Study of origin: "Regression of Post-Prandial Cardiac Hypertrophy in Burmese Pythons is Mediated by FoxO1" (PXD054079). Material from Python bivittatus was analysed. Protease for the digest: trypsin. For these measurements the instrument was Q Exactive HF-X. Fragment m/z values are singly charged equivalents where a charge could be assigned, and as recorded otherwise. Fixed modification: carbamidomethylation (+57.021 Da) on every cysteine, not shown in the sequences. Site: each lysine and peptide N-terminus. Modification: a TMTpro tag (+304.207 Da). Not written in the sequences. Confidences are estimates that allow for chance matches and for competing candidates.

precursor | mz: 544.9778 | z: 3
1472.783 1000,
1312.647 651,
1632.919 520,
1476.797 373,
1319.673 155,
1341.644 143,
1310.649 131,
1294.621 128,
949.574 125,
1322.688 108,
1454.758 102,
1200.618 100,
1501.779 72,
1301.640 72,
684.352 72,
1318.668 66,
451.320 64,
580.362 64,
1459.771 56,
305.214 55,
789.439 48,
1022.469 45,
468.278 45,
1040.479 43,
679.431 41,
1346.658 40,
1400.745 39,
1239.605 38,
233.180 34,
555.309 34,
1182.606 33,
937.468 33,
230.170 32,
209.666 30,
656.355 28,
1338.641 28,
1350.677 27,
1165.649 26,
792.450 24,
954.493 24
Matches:
#1 YSENRVEK (prob. 90%)
Explained intensity: 25%
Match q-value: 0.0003
Protein match: Parkinson disease protein 7 homolog (PARK7, A0A9F5MPH5)
Organism: Python bivittatus
Peak labels: 305.214 whole tag; 451.320 y_1; 468.278 b_1; 555.309 b_2; 580.362 y_2; 656.355 a_3; 679.431 y_3; 684.352 b_3; 937.468 b_5-NH3; 949.574 y_5; 954.493 b_5; 1165.649 y_7; 1182.606 b_7; 1632.919 p